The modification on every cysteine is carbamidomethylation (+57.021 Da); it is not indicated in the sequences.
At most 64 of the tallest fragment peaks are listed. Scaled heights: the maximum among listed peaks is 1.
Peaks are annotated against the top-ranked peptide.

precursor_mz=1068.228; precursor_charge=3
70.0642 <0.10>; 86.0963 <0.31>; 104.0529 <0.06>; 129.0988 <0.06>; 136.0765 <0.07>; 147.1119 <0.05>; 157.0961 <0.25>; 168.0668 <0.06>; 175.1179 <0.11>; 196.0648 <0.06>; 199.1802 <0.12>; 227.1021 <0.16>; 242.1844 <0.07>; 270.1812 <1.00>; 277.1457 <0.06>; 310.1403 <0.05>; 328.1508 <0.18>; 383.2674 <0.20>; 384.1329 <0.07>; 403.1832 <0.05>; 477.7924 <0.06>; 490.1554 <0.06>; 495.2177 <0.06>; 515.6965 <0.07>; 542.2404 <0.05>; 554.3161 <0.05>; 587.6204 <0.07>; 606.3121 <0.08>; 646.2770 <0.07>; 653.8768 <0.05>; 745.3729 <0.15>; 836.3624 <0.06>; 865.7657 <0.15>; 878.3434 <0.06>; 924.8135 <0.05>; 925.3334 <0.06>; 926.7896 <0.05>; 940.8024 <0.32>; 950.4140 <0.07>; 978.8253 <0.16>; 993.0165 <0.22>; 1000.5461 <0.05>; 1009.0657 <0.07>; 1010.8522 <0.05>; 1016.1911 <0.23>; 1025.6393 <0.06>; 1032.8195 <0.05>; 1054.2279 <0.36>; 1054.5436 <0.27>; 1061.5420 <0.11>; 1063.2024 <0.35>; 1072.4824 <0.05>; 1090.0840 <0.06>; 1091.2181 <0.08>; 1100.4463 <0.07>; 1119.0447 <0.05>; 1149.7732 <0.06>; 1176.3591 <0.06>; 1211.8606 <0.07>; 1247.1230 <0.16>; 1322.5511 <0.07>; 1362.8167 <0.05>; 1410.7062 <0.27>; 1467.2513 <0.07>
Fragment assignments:
175.1179,y1
477.7924,y8 2+
745.3729,y12 2+
993.0165,y17 2+
1061.5420,y18 2+
1090.0840,y19 2+
1247.1230,y21 2+
1410.7062,y24 2+
940.8024,y24 3+
1467.2513,y25 2+
1016.1911,y26 3+
157.0961,b1
270.1812,b2
383.2674,b3
242.1844,a2
310.1403,internal-PET-H2O
328.1508,internal-PET
70.0642,imm(P)
86.0963,imm(L/I)
136.0765,imm(Y)
Call: (carb)-ILLPETWQGHPLGLDYDQERPQIATLR, uncertain

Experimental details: organism=Haloferax mediterranei ATCC 33500. Sample conditions: strain: R-4 (ATCC 33500); material: membrane fraction (detergent micelles); genotype: wild type; treatment: anaerobic with 50 mM nitrate (denitrifying); time: 6 days anaerobic incubation; medium: 20% salt water with 0.5% yeast extract; extract: Triton X-100 solubilised membrane proteins; method: reversed-phase peptide LC, positive ESI QTOF, Auto MS/MS. Enzymatic digestion was performed using trypsin. These are CID spectra.